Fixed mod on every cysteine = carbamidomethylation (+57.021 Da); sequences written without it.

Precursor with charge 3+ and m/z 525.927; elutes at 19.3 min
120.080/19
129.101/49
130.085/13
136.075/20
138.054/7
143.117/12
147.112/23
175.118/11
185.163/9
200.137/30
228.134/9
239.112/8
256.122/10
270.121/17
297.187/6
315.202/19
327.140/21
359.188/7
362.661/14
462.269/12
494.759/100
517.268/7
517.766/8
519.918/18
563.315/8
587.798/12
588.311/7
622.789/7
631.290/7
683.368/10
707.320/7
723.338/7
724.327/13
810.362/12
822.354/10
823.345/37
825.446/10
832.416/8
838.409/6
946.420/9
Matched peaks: y1-H2O (129.101) | y2-H2O (200.137) | y1 (147.112) | b6^2+ (327.140) | imm. Y (136.075) | imm. F (120.080) | y3 (315.202) | precursor-H2O^3+ (519.918) | b4^2+ (270.121) | b7^2+ (362.661) | y1-NH3 (130.085) | y11^2+ (587.798) | y4 (462.269) | b2 (239.112) | b11^2+ (631.290)
Suggested sequence: HTYHGGAFDKFPAK (99%)
Chemical formula: C74H102N20O19
Matched intensity: 45%
Order not shown by the fragments: H1-T2, F8-K10, P12-A13

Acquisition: Proteins were digested with trypsin. Acquisition: HCD on Orbitrap Exploris 480.